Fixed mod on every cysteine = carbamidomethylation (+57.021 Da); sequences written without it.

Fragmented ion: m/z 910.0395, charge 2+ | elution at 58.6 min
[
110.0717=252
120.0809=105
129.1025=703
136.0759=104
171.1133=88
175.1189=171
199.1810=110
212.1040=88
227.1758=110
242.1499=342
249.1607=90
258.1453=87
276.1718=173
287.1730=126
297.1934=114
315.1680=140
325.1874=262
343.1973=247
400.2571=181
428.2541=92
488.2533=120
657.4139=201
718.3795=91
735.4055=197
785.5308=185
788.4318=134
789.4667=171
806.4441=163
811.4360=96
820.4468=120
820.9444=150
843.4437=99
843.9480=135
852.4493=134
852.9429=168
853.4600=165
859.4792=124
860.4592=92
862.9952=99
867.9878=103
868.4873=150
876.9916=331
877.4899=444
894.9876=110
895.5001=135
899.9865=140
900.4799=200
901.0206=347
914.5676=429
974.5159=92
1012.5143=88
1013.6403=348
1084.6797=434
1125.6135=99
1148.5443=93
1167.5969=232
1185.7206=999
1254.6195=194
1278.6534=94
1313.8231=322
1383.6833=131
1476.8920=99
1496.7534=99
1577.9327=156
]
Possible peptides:
1. LQTYKTAVETAVLLLR [firm, 99%]
PTMs: none; Chemical formula: C83H143N21O24; Calculated mass: 1818.0615 Da; Mass error: +1.6 ppm; Matched intensity: 50%; Protein's organism: Homo sapiens; Residues the ladder does not order: L1-Q2, T10-L15
Peak assignments: 136.08 = imm Y, 171.11 = AV internal, 175.12 = y1, 199.18 = LL-CO internal, 227.18 = LL internal, 242.15 = b2, 325.19 = b3-H2O, 343.20 = b3, 400.26 = KTAV internal, 488.25 = b4-H2O, 657.41 = y12 2+, 718.38 = b6-NH3, 735.41 = b6, 785.53 = y7, 788.43 = b7-H2O, 789.47 = y14 2+, 806.44 = b7, 901.02 = parent-H2O 2+, 914.57 = y8, 1013.64 = y9, 1084.68 = y10, 1185.72 = y11, 1313.82 = y12, 1476.89 = y13, 1577.93 = y14

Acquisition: The sample was prepared from Homo sapiens. Enzyme: trypsin. The fragmentation method was HCD.